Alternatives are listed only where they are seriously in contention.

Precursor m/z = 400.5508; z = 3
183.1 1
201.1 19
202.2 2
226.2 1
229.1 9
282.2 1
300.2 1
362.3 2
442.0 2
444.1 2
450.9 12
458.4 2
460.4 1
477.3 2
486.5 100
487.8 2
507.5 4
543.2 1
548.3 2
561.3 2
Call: DLANPKTGIDR
Certainty: almost certain
Molecular formula: C50H86N16O18; Mass error: -0.0 ppm; Intensity explained: 85%; Bonds covered: 3 of 10; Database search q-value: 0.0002; Source protein: 1,3-beta-glucanosyltransferase gas2 (gas2, Q9USU5); Measured neutral mass: 1198.631 Da
Assignments:
201.1: a2
229.1: b2
450.9: y8(2+)
477.3: y9-H2O(2+)
486.5: y9(2+)
561.3: y5

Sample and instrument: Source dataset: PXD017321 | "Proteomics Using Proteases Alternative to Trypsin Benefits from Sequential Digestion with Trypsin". Organism: Schizosaccharomyces pombe OY26. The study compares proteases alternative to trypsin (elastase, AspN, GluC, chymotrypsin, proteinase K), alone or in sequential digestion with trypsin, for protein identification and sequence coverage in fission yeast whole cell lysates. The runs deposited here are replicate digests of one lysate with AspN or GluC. The sample: strain: oy26; material: whole cell lysate; extract: in-gel digest with AspN. Protease: Asp-N. Fragmentation by CID; spectra measured on LTQ Orbitrap Elite. Fragments were measured at unit resolution, so match them within 0.5 m/z.